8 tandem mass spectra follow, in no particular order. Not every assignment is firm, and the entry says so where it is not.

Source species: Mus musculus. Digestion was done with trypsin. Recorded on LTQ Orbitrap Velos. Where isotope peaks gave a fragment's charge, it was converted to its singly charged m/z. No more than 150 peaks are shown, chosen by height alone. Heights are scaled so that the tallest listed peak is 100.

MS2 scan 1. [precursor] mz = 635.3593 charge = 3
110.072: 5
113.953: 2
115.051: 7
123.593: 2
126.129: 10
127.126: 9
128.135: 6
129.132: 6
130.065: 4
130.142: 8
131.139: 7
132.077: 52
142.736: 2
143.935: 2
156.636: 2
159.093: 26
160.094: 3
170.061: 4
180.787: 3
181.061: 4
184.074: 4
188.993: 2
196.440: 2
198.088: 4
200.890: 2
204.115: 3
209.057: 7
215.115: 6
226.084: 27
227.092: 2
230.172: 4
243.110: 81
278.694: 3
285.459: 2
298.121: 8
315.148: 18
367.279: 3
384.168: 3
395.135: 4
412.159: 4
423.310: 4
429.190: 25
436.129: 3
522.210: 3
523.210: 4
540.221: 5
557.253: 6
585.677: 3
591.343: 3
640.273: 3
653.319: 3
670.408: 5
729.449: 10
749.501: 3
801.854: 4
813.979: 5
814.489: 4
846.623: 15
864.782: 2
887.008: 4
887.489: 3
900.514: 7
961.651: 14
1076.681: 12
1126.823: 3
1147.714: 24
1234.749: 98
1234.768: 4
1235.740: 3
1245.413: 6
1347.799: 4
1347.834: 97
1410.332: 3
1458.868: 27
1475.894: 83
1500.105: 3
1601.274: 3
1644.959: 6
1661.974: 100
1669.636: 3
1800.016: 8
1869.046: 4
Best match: NQWQLSADDLK(tmt)K(tmt) 0.99
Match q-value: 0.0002
Protein match: 2',3'-cyclic-nucleotide 3'-phosphodiesterase (Cnp, P16330)
Residues: 164-175
Peaks accounted for: 126.129 tag reporter, 127.126 tag reporter, 128.135 tag reporter, 129.132 tag reporter, 130.142 tag reporter, 131.139 tag reporter, 159.093 W immonium, 160.094 W immonium+i, 215.115 a2, 226.084 b2-NH3, 230.172 whole tag, 243.110 b2, 315.148 internal QW, 429.190 b3, 540.221 b4-NH3, 557.253 b4, 729.449 y9-H2O²⁺, 846.623 y3, 887.008 y11-NH3²⁺, 961.651 y4, 1076.681 y5, 1147.714 y6, 1234.749 y7, 1347.834 y8, 1458.868 y9-NH3, 1475.894 y9, 1644.959 y10-NH3, 1661.974 y10

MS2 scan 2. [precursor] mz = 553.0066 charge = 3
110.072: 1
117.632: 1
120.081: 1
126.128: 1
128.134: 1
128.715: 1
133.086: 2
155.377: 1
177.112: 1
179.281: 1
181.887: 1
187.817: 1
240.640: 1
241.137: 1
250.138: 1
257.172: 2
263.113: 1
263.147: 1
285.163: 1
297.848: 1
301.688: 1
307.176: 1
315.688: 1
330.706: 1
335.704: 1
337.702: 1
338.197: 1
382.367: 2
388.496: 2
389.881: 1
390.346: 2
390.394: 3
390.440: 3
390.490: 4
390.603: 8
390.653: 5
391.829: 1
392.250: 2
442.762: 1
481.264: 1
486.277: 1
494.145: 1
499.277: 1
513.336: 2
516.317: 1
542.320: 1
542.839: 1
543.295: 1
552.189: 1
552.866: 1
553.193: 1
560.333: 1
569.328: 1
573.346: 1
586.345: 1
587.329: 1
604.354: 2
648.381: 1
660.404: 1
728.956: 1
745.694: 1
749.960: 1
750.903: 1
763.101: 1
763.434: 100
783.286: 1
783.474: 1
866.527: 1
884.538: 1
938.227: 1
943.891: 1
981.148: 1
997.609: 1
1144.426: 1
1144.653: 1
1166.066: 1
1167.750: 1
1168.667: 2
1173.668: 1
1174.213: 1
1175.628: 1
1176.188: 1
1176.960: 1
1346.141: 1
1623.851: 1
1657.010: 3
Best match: (tmt)-TIEPLTLFHK(tmt) 0.40
Peaks accounted for: 110.072 H immonium, 120.081 F immonium, 126.128 tag reporter, 128.134 tag reporter, 257.172 y2²⁺, 330.706 y3²⁺, 513.336 y2, 542.839 y7²⁺, 573.346 b3, 660.404 y3, 783.474 b5, 866.527 b6-H2O, 884.538 b6, 997.609 b7, 1657.010 parent

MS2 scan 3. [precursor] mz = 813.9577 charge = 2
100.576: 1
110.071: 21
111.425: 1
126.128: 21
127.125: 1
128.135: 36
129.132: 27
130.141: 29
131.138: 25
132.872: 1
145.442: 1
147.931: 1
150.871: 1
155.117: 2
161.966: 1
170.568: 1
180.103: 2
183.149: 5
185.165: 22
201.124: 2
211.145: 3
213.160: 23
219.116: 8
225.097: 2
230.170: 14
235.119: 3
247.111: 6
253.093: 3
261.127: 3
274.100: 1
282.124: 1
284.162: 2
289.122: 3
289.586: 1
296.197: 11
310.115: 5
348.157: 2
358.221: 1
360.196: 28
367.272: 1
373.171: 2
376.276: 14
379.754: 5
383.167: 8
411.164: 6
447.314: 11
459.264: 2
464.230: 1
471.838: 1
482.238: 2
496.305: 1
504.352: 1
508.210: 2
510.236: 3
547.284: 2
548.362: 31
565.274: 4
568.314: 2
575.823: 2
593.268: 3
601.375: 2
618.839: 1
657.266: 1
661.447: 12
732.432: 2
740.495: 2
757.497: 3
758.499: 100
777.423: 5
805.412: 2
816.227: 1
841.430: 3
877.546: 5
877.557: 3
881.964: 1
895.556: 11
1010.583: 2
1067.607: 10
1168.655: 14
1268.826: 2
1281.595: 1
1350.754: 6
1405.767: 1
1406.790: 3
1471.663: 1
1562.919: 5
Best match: VIM(ox)VTGDHPITAK(tmt) 0.99
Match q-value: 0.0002
Peaks accounted for: 110.071 H immonium, 126.128 tag reporter, 127.125 tag reporter, 128.135 tag reporter, 129.132 tag reporter, 130.141 tag reporter, 131.138 tag reporter, 183.149 internal PI-CO, 185.165 a2, 201.124 internal VT, 211.145 internal PI, 213.160 b2, 219.116 internal M(ox)V-CO, 225.097 internal DH-CO, 230.170 whole tag, 235.119 internal HP, 247.111 internal M(ox)V, 253.093 internal DH, 261.127 internal IM(ox), 296.197 b3-CH4SO, 310.115 internal GDH, 348.157 internal M(ox)VT, 360.196 b3, 373.171 internal VTGD, 376.276 y1, 411.164 internal TGDH, 447.314 y2, 459.264 b4, 548.362 y3, 575.823 y9-H2O²⁺, 661.447 y4, 740.495 y5-H2O, 758.499 y5, 877.546 y6-H2O, 895.556 y6, 1010.583 y7, 1067.607 y8, 1168.655 y9, 1350.754 y11-CH4SO

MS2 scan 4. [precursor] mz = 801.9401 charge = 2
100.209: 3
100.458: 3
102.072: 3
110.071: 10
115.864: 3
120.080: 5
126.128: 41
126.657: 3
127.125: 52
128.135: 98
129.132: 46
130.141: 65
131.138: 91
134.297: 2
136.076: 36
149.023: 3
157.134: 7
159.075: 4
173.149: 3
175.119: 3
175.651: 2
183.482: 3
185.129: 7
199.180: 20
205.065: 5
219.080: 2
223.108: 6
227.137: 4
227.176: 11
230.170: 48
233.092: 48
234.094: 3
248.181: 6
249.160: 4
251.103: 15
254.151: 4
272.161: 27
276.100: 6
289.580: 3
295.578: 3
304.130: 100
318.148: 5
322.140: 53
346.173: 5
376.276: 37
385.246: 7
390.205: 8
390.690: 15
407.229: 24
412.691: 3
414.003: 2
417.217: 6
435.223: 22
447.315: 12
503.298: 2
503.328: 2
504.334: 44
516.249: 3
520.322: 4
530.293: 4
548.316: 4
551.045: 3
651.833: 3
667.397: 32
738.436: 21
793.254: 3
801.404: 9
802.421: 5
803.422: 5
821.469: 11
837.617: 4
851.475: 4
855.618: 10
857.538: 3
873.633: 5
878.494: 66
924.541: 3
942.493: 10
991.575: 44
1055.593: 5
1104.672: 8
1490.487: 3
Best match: YSALIIGM(ox)AYGAK(tmt) 0.99
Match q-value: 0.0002
Protein match: ATP synthase F(0) complex subunit e, mitochondrial (Atp5me, Q06185)
Residues: 16-28
Peaks accounted for: 126.128 tag reporter, 127.125 tag reporter, 128.135 tag reporter, 129.132 tag reporter, 130.141 tag reporter, 131.138 tag reporter, 136.076 Y immonium, 157.134 internal AL-CO, 159.075 internal SA, 185.129 internal AL, 199.180 internal LI-CO, 205.065 internal GM(ox), 219.080 internal M(ox)A, 223.108 a2, 227.176 internal LI, 230.170 whole tag, 233.092 b2-H2O, 234.094 b2-H2O+i, 251.103 b2, 254.151 internal SAL-H2O, 272.161 internal SAL, 276.100 internal GM(ox)A, 304.130 b3-H2O, 318.148 internal IGM(ox), 322.140 b3, 376.276 y1, 385.246 internal SALI, 407.229 a4, 417.217 b4-H2O, 435.223 b4, 447.315 y2, 504.334 y3, 530.293 b5-H2O, 548.316 b5, 667.397 y4, 738.436 y5, 821.469 y6-CH4SO, 878.494 y7-CH4SO, 942.493 y7, 991.575 y8-CH4SO, 1055.593 y8

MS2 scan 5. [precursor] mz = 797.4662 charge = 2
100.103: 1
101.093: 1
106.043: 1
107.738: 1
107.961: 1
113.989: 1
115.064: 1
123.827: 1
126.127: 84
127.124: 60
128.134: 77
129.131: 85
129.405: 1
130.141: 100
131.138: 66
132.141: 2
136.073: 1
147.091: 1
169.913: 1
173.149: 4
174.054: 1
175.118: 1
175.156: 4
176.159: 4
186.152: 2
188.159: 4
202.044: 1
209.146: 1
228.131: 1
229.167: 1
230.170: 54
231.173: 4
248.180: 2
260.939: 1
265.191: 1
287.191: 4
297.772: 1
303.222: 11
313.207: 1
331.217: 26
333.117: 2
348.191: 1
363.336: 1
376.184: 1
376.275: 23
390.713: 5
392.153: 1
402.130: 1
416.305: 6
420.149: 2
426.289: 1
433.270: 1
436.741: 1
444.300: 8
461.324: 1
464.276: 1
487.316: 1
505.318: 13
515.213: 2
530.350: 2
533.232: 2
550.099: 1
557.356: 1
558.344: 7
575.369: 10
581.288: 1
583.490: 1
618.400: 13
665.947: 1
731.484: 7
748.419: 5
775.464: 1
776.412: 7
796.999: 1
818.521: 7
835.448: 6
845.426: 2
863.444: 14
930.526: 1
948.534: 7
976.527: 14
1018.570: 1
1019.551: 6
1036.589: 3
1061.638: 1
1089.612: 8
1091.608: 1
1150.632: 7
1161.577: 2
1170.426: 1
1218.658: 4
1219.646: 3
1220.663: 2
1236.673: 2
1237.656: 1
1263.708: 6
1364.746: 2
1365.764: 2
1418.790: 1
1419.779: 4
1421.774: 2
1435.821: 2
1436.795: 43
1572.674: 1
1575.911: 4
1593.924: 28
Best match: (tmt)-TINW(diox)SLLEK(tmt) 0.90
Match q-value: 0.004
Protein match: Protein kinase C delta type (Prkcd, P28867)
Residues: 603-611
Peaks accounted for: 126.127 tag reporter, 127.124 tag reporter, 128.134 tag reporter, 129.131 tag reporter, 130.141 tag reporter, 131.138 tag reporter, 132.141 tag reporter+i, 230.170 whole tag, 231.173 whole tag+i, 303.222 a1, 331.217 b1, 333.117 internal NW(diox), 376.275 y1, 416.305 a2, 420.149 internal NW(diox)S, 426.289 b2-H2O, 444.300 b2, 505.318 y2, 530.350 a3, 533.232 internal INW(diox)S, 558.344 b3, 618.400 y3, 731.484 y4, 748.419 a4, 776.412 b4, 818.521 y5, 835.448 a5, 845.426 b5-H2O, 863.444 b5, 948.534 a6, 976.527 b6, 1018.570 y6-H2O, 1019.551 y6-NH3, 1036.589 y6, 1089.612 b7, 1150.632 y7, 1218.658 b8, 1263.708 y8, 1593.924 parent

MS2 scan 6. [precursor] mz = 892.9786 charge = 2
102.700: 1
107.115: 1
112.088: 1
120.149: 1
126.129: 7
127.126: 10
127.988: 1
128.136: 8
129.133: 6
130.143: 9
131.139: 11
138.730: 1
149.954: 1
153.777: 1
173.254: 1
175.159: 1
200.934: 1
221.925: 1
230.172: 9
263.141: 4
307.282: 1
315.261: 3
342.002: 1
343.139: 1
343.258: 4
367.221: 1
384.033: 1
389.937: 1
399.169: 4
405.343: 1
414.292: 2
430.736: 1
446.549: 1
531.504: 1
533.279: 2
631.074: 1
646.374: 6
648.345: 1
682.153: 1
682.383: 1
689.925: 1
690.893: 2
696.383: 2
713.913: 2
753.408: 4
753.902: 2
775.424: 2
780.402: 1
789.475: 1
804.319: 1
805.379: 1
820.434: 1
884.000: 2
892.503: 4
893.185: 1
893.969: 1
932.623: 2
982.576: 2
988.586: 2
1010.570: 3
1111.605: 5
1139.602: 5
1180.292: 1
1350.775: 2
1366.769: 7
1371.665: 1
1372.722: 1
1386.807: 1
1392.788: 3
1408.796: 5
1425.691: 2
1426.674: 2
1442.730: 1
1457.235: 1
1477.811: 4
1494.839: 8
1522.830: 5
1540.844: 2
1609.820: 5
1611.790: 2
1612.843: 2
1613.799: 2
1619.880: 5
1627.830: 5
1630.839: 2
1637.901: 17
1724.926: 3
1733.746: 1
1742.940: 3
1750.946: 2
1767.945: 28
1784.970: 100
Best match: (tmt)-LAGQFLEELRNPF + a sodium ion in place of a proton (+21.982 Da) (site open) 0.90
Protein match: Myelin-oligodendrocyte glycoprotein (Mog, Q61885)
Residues: 234-246
Peaks accounted for: 112.088 R-NH3 immonium, 126.129 tag reporter, 127.126 tag reporter, 128.136 tag reporter, 129.133 tag reporter, 130.143 tag reporter, 131.139 tag reporter, 230.172 whole tag, 263.141 y2, 315.261 a1, 343.258 b1, 414.292 b2, 533.279 y4, 646.374 y5, 696.383 b10-NH3²⁺, 753.408 b11-NH3²⁺, 775.424 y6, 1010.570 b7, 1111.605 a8, 1139.602 b8, 1371.665 y11, 1408.796 b10, 1425.691 y12-NH3, 1442.730 y12, 1494.839 a11, 1522.830 b11, 1619.880 b12, 1784.970 parent

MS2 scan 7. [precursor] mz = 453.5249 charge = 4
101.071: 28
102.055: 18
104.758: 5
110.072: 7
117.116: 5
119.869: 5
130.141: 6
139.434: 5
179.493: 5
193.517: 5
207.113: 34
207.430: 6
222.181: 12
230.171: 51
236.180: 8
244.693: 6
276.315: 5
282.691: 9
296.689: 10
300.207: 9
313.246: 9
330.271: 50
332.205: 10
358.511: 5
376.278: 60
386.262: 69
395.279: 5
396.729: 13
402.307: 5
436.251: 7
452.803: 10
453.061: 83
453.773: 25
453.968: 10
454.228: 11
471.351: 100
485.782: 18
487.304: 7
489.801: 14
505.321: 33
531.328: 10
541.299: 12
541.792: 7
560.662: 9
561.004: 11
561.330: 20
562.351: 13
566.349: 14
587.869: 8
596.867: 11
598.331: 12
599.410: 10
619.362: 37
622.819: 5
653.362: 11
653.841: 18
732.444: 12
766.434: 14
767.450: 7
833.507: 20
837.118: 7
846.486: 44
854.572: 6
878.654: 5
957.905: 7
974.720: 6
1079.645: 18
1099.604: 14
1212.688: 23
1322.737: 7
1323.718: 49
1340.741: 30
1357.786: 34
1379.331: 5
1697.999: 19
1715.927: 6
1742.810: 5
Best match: LK(tmt)QIEHTLNEK(tmt) 0.99
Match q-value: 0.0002
Peaks accounted for: 101.071 Q immonium, 102.055 E immonium, 110.072 H immonium, 130.141 tag reporter, 230.171 whole tag, 236.180 b2²⁺, 300.207 b3²⁺, 376.278 y1, 471.351 b2, 485.782 y6²⁺, 487.304 y2-H2O, 489.801 b6²⁺, 505.321 y2, 531.328 b7-H2O²⁺, 541.299 y7-H2O²⁺, 541.792 y7-NH3²⁺, 587.869 b8-H2O²⁺, 596.867 b8²⁺, 598.331 y8-NH3²⁺, 599.410 b3, 619.362 y3, 732.444 y4, 833.507 y5, 1079.645 b7, 1099.604 y7, 1212.688 y8, 1322.737 y9-H2O, 1323.718 y9-NH3, 1340.741 y9, 1697.999 y10

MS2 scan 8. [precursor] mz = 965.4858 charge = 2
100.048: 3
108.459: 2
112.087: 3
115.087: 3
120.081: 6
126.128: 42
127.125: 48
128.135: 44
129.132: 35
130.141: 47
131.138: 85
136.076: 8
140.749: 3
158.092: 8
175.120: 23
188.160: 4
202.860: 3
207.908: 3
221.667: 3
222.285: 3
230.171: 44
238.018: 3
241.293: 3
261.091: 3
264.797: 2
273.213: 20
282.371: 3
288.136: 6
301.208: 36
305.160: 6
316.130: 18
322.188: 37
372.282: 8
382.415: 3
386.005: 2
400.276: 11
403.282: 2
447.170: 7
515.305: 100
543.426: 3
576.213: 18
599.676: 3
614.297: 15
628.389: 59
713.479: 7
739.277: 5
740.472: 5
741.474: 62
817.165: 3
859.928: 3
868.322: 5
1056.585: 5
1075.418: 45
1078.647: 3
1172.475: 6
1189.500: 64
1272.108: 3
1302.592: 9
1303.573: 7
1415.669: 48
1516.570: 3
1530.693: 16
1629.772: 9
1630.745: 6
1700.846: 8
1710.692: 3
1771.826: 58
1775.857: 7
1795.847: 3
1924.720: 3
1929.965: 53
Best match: (tmt)-AVDLIPW(diox)MEYEFR 0.80; else (tmt)-AVDLIPWM(diox)EYEFR 0.10
The site of the modification is ambiguous.
Protein match: Contactin-1 (Cntn1, P12960)
Residues: 670-682
Peaks accounted for for the first candidate: 112.087 R-NH3 immonium, 120.081 F immonium, 126.128 tag reporter, 127.125 tag reporter, 128.135 tag reporter, 129.132 tag reporter, 130.141 tag reporter, 131.138 tag reporter, 136.076 Y immonium, 158.092 y1-NH3, 175.120 y1, 230.171 whole tag, 261.091 internal ME, 273.213 a1, 288.136 internal PW(diox)-CO, 301.208 b1, 305.160 y2-NH3, 316.130 internal PW(diox), 322.188 y2, 372.282 a2, 400.276 b2, 447.170 internal PW(diox)M, 515.305 b3, 576.213 internal PW(diox)ME, 614.297 y4, 628.389 b4, 713.479 a5, 739.277 internal PW(diox)MEY, 741.474 b5, 868.322 internal PW(diox)MEYE, 1075.418 y7-NH3, 1172.475 y8-NH3, 1189.500 y8, 1302.592 y9, 1415.669 y10, 1530.693 y11, 1629.772 y12, 1929.965 parent